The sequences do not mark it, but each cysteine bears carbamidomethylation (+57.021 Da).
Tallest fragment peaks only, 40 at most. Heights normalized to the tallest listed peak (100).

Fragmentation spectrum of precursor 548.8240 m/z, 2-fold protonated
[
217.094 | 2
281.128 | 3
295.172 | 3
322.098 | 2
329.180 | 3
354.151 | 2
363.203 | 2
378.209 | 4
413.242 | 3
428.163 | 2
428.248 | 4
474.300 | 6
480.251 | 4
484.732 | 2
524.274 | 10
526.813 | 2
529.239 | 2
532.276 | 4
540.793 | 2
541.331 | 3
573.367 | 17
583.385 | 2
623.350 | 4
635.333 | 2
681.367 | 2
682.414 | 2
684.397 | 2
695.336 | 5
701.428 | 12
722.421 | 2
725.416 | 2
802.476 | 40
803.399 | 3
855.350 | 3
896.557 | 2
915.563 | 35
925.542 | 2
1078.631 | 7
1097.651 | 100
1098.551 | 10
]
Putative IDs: no peptide assigned
Precursor neutral mass: 1095.633 Da

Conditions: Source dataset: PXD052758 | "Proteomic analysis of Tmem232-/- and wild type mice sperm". Sample from Mus musculus. Experimental condition: material: sperm from caudal epididymis; time: 8 weeks old; multiplexed genotypes: Tmem232 knockout and wild type. Digestion was done with trypsin. Instrument of acquisition: timsTOF Pro. Note that fragments of known charge are reported as if singly charged.